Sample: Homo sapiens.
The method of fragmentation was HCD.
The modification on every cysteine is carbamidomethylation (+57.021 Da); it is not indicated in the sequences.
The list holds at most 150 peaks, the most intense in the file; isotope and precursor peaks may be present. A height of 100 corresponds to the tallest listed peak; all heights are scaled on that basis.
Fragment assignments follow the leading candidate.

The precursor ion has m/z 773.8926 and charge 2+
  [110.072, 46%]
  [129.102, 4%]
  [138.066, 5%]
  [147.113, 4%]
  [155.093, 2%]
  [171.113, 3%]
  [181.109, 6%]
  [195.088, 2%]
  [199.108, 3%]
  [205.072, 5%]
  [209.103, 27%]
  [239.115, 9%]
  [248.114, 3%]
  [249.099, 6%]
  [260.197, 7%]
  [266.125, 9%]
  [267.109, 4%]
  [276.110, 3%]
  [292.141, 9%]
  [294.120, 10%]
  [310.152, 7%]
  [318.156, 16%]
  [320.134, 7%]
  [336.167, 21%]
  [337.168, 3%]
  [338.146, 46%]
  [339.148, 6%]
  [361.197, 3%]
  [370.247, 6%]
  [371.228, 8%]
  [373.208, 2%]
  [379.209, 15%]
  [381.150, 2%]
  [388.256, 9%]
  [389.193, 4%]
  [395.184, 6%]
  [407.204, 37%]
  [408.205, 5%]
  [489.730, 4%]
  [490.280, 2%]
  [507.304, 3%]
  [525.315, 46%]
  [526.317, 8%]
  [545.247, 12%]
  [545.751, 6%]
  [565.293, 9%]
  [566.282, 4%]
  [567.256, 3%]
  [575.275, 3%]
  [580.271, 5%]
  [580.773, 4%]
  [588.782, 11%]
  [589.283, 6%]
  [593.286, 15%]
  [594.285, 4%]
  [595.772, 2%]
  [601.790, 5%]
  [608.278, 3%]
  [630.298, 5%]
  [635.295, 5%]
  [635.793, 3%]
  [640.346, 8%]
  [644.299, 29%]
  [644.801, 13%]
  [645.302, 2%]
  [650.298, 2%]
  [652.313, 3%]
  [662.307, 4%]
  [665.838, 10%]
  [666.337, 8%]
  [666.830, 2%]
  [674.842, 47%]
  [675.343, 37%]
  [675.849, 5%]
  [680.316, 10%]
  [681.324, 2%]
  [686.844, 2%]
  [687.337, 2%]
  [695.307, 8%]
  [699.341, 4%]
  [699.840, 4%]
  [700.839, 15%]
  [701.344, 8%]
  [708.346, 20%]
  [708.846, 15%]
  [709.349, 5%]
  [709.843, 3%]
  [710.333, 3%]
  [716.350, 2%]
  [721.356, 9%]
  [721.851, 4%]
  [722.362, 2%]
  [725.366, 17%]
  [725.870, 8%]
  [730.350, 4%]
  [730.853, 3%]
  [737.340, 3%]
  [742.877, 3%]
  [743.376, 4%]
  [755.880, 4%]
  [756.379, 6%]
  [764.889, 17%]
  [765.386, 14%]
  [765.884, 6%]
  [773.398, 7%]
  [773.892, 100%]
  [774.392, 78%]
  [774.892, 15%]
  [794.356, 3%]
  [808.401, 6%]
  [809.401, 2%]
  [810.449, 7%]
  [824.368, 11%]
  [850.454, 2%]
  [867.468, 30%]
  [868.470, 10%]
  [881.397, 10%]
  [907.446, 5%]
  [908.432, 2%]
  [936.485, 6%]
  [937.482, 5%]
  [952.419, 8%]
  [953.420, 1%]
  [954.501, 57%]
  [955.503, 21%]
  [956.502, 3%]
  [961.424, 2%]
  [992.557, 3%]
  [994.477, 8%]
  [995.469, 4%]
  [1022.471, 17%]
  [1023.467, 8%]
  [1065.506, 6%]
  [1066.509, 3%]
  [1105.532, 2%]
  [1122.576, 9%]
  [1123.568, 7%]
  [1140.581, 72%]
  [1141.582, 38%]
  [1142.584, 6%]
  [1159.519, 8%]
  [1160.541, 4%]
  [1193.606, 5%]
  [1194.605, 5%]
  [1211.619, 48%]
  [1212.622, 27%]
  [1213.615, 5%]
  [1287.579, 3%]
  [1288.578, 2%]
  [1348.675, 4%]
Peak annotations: [(147.113, "y1+"), (260.197, "y2+"), (388.256, "y3+"), (525.315, "y4+"), (640.346, "y5+"), (810.449, "y7+"), (867.468, "y8+"), (954.501, "y9+"), (1140.581, "y10+"), (1211.619, "y11+"), (1348.675, "y12+"), (674.842, "y12++"), (725.366, "y13++"), (199.108, "b2+"), (336.167, "b3+"), (407.204, "b4+"), (593.286, "b5+"), (680.316, "b6+"), (737.340, "b7+"), (794.356, "b8+"), (907.446, "b9+"), (1022.471, "b10+"), (1159.519, "b11+"), (580.271, "b11++"), (1287.579, "b12+"), (644.299, "b12++"), (700.839, "b13++"), (129.102, "y1-H2O+"), (370.247, "y3-H2O+"), (371.228, "y3-NH3+"), (507.304, "y4-H2O+"), (936.485, "y9-H2O+"), (1122.576, "y10-H2O+"), (1193.606, "y11-H2O+"), (665.838, "y12-H2O++"), (318.156, "b3-H2O+"), (389.193, "b4-H2O+"), (575.275, "b5-H2O+"), (662.307, "b6-H2O+"), (635.295, "b12-H2O++"), (171.113, "a2+"), (379.209, "a4+"), (565.293, "a5+"), (994.477, "a10+"), (764.889, "p-H2O++"), (773.892, "p++"), (181.109, "int. HA-CO"), (209.103, "int. HA"), (239.115, "int. TH"), (266.125, "int. HQ"), (292.141, "int. THA-H2O"), (310.152, "int. THA"), (381.150, "int. DHQ"), (395.184, "int. HAW"), (110.072, "immonium H"), (337.168, "b3+ isotope"), (408.205, "b4+ isotope"), (526.317, "y4+ isotope"), (580.773, "b11++ isotope"), (594.285, "b5+ isotope"), (635.793, "b12-H2O++ isotope"), (644.801, "b12++ isotope"), (645.302, "b12++ 2nd isotope"), (666.337, "y12-H2O++ isotope"), (675.343, "y12++ isotope"), (675.849, "y12++ 2nd isotope"), (681.324, "b6+ isotope"), (701.344, "b13++ isotope"), (725.870, "y13++ isotope"), (765.386, "p-H2O++ isotope"), (765.884, "p-H2O++ 2nd isotope"), (774.392, "p++ isotope"), (774.892, "p++ 2nd isotope"), (868.470, "y8+ isotope"), (937.482, "y9-H2O+ isotope"), (955.503, "y9+ isotope"), (956.502, "y9+ 2nd isotope"), (1023.467, "b10+ isotope"), (1141.582, "y10+ isotope"), (1142.584, "y10+ 2nd isotope"), (1194.605, "y11-H2O+ isotope"), (1212.622, "y11+ isotope"), (1213.615, "y11+ 2nd isotope"), (1288.578, "b12+ isotope")]
Sequences that fit:
1. PTHAWSGGLDHQLK, very strong, 99%
PTMs: none
Elemental formula: C69H103N21O20
Calculated mass: 1545.7688 Da
Mass error: +1.2 ppm
Explained intensity: 78%
Backbone bonds with an ion: 13 of 13
Protein's organism: Homo sapiens
Precursor neutral mass: 1545.771 Da
Residues the ladder does not order: none